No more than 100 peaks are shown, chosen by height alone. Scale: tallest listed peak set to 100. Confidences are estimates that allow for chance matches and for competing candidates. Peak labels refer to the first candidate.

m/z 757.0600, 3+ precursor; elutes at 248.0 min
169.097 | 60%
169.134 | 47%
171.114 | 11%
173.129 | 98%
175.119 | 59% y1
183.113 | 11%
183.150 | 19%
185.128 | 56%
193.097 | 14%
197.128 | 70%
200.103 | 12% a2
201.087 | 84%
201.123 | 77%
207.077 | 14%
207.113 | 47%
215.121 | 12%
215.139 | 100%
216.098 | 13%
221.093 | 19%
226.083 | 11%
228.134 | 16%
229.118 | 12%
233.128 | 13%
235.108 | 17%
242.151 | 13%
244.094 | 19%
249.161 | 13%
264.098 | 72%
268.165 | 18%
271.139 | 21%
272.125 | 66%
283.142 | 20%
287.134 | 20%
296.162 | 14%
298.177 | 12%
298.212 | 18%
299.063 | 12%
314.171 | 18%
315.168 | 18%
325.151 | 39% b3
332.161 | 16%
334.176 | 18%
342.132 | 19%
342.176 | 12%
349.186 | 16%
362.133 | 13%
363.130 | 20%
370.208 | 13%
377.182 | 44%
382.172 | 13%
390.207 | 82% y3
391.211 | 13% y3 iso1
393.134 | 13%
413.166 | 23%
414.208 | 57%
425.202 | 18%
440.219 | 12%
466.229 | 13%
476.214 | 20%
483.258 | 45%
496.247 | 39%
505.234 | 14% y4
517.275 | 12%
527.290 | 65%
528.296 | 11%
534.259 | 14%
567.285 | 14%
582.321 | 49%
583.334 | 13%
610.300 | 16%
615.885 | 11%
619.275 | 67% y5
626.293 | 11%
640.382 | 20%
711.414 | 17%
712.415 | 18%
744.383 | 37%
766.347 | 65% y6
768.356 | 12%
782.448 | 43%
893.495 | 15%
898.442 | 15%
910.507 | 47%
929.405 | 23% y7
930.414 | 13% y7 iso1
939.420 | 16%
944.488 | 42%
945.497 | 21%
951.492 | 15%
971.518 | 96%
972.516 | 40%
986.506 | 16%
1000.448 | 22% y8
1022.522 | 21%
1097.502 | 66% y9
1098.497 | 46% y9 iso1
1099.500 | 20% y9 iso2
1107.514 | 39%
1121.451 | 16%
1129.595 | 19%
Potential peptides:
1) (ac)-GQPVKHAVITVPAYFNDSQR	90%
Modified residues: acetylation on the N-terminus | Elemental formula: C102H157N29O30 | Precursor mass error: -3.1 ppm | Bonds covered: 9 of 19 | Species: Homo sapiens | Precursor neutral mass: 2268.158 Da | Stretches of unproven order: G1-P3, V4-V11, S18-Q19

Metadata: Taxon: Homo sapiens. Sample details: material: eutopic endometrial stromal cells; method: SILAC spike-in standard, Q Exactive LC-MS/MS. Fragmentation type: HCD.